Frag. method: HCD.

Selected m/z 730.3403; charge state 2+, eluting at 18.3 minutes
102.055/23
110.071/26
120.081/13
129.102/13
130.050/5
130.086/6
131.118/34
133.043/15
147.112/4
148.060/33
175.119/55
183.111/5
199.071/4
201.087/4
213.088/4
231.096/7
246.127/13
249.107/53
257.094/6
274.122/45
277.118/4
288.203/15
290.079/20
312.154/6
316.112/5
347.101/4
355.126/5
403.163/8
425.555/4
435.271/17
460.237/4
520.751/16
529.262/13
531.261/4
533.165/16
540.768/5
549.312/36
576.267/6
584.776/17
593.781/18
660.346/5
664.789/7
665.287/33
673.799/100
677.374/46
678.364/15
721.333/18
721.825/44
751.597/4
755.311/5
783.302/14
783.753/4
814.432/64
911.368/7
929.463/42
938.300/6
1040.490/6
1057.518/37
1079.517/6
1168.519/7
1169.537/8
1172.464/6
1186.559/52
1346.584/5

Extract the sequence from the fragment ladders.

Taking the precursor at m/z 730.3403 with its charge of 2+, we get a neutral mass of 1458.666 Da.

y series from the C-terminal end, starting value H2O + H+ (19.018):
y1 175.119: +156.101 = R
y2 288.203: +113.084 = L/I
y3 435.271: +147.068 = F
y4 549.312: +114.041 = N
y5 677.374: +128.062 = Q
y6 814.432: +137.058 = H
y7 929.463: +115.031 = D
y8 1057.518: +128.055 = Q
y9 1186.559: +129.041 = E
y10 1346.584: +160.025 = C(+57.02)
MH+ exceeds the last y ion by 113.09, corresponding to L/I

Stepping through the b ions from the N-terminus, beginning from a proton (1.007):
b2 274.122: +273.115 = a gap that fits C(+57.02) + L/I, or S + W (order open)
b3 403.163: +129.041 = E
b ion 783.302: +380.139 = unidentified residues
b ion 911.368: +128.066 = Q

This spectrum was matched to IC[Carbamidomethyl]EQDHQNFLR, which has a computed mass of 1458.667 Da. The steps do not tell L from I, so the letters chosen there are not shown by the ladders.

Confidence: 0.99
Ions assigned:
102.055,E immonium
110.071,H immonium
120.081,F immonium
133.043,C(cam) immonium
175.119,y1
246.127,a2
274.122,b2
288.203,y2
290.079,internal C[Carbamidomethyl]E
403.163,b3
435.271,y3
520.751,y8-17^2
529.262,y8^2
533.165,internal C[Carbamidomethyl]EQD
549.312,y4
584.776,y9-18^2
593.781,y9^2
660.346,y5-17
664.789,y10-18^2
665.287,y10-17^2
673.799,y10^2
677.374,y5
721.333,prec-18^2
721.825,prec-17^2
755.311,a6
783.302,b6
814.432,y6
911.368,b7
929.463,y7
1040.490,y8-17
1057.518,y8
1169.537,y9-17
1186.559,y9
1346.584,y10